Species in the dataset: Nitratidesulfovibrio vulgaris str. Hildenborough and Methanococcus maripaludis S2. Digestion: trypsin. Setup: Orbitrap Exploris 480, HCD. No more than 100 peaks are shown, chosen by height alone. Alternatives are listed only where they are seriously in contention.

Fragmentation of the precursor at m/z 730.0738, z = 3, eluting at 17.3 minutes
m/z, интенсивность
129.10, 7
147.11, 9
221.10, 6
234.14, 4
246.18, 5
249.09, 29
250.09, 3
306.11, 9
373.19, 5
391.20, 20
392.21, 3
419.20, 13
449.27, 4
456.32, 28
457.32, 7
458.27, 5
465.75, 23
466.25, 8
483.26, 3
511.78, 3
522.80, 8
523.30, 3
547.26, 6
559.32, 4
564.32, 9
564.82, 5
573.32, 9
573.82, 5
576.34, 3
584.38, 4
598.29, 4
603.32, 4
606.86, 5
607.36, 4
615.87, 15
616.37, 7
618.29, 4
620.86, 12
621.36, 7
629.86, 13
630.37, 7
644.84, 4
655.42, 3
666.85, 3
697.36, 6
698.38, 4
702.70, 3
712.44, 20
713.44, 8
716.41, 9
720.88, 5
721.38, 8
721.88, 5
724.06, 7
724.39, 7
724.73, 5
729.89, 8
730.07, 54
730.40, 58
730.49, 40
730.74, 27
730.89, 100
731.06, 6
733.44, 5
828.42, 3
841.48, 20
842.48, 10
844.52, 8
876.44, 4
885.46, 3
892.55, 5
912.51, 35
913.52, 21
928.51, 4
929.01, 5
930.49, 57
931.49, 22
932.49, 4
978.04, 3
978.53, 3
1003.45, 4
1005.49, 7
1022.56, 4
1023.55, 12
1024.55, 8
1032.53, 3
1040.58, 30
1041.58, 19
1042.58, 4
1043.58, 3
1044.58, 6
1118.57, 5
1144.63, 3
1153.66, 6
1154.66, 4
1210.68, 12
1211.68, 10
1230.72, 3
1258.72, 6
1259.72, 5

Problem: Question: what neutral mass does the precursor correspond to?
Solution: Neutral mass = 3 × (m/z − 1.00728) = 2187.200 Da.

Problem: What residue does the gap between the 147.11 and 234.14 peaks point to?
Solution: gap=87.03; residue=serine (S); residue mass=87.03

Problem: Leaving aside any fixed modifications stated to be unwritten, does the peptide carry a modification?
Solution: None.

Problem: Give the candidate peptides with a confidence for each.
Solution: FLRGELKAETIPQEKDVSK, 99%

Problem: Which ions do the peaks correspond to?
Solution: 147.11 -> y1, 234.14 -> y2, 576.34 -> y5, 930.49 -> y8, 465.75 -> y8++, 1144.63 -> y10, 603.32 -> b5, 716.41 -> b6, 844.52 -> b7, 458.27 -> b8++, 1044.58 -> b9, 522.80 -> b9++, 573.32 -> b10++, 1258.72 -> b11, 629.86 -> b11++, 928.51 -> b16++, 978.04 -> b17++, 129.10 -> y1-H2O, 449.27 -> b8-H2O++, 564.32 -> b10-H2O++, 620.86 -> b11-H2O++, 1230.72 -> a11, 724.06 -> prec-H2O+++, 730.07 -> prec+++, 483.26 -> int PQEK, 598.29 -> int PQEKD, 697.36 -> int PQEKDV, 466.25 -> y8++ 13C, 523.30 -> b9++ 13C, 564.82 -> b10-H2O++ 13C, 573.82 -> b10++ 13C, 621.36 -> b11-H2O++ 13C, 630.37 -> b11++ 13C, 730.40 -> prec+++ 13C, 730.74 -> prec+++ 13C2, 929.01 -> b16++ 13C, 931.49 -> y8 13C, 932.49 -> y8 13C2, 978.53 -> b17++ 13C, 1259.72 -> b11 13C

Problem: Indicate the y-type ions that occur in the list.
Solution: y1, y2, y5, y8 and y10.

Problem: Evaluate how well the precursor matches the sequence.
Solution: Theoretical m/z 730.0706; mass error +4.4 ppm.

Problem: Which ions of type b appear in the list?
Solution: b5, b6, b7, b8, b9, b10, b11, b16 and b17.

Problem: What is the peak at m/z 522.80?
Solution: What appears at m/z 522.80 is b9++, namely the first 9 residues (FLRGELKAE), charge 2+.